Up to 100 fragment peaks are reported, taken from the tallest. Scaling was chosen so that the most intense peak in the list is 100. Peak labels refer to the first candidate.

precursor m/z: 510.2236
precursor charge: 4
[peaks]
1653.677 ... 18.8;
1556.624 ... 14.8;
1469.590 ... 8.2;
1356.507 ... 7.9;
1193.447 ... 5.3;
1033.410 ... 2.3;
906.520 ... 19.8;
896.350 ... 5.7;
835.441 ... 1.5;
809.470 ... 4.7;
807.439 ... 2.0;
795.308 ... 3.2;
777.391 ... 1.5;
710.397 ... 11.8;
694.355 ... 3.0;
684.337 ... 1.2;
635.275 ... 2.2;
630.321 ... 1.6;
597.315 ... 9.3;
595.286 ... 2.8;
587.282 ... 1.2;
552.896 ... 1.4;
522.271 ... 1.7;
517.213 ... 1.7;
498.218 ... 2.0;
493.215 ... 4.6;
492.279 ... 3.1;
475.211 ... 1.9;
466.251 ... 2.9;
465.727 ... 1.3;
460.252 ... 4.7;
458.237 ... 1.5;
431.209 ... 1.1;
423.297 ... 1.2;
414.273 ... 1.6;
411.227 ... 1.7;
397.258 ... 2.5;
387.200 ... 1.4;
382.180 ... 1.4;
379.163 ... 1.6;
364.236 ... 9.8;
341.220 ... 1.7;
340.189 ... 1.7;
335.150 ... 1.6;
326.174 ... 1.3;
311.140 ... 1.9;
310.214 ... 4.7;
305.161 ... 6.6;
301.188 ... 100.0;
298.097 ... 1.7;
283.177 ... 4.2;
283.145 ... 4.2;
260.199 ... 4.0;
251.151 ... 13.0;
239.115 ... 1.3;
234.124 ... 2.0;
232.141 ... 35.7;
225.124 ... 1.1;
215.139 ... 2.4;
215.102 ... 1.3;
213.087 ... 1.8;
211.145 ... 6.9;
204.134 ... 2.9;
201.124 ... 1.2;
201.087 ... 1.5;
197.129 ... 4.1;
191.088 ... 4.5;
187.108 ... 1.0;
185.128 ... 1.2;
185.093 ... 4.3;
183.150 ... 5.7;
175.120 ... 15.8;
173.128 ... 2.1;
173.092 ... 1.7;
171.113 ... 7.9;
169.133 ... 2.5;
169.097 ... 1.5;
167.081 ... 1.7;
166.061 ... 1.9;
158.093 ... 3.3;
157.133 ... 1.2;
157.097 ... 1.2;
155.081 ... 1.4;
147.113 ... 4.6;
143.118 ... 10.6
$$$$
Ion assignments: 175.120 is y1, 335.150 is y2, 498.218 is y3, 635.275 is y4, 795.308 is y5, 896.350 is y6, 1033.410 is y7, 517.213 is y7^2, 1193.447 is y8, 1356.507 is y9, 1469.590 is y10, 1556.624 is y11, 1653.677 is y12, 171.113 is b2, 158.093 is y1-NH3, 143.118 is a2
Match: VAVDPSLYC[+57.0215]HTC[+57.0215]HYC[+57.0215]R (prob. 0.99)
Error: -0.1 ppm
Share of listed intensity explained: 24%
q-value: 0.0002
Protein match: 2-deoxy-scyllo-inosamine dehydrogenase (SRIMR7_38210, A0ABY3ZD03)

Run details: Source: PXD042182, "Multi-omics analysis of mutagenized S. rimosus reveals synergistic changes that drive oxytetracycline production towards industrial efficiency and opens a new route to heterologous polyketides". Source organism: Streptomyces rimosus subsp. rimosus. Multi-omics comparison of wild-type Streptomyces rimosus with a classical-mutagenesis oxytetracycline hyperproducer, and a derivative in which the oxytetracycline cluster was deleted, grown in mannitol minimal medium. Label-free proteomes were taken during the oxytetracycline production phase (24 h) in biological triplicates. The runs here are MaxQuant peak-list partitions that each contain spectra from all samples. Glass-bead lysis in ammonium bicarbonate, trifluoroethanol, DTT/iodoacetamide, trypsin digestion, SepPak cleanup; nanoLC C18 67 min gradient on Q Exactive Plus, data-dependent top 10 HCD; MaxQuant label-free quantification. The sample: material: cells. Digestion: trypsin. These are deconvoluted peaks, so an ion of higher charge, the precursor included, can appear at its 1+ m/z.